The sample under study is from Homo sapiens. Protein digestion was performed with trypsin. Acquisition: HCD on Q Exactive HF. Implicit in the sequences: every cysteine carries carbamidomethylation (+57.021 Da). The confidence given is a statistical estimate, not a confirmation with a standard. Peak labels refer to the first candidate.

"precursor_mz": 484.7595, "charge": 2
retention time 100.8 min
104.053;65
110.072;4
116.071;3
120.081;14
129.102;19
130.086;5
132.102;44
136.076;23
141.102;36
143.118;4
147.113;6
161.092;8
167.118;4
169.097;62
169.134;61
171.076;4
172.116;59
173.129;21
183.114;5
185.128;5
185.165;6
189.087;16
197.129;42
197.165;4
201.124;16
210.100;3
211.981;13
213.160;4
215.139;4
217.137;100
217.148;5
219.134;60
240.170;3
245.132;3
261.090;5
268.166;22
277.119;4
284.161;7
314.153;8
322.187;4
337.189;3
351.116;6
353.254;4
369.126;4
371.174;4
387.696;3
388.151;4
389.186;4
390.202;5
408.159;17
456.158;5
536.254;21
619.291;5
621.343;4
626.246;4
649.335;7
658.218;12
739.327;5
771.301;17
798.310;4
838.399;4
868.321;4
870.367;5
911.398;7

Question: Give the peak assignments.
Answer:
y1	132.102
y2	219.134
b3	389.186
b4	536.254
b5	649.335
y2-H2O	201.124
b3-H2O	371.174
a5	621.343
int(EFI)	390.202
int(MEF)	408.159
imm(M)	104.053
imm(F)	120.081

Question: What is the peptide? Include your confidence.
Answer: KMEFITSL
Certainty: 0.98
Competing matches: none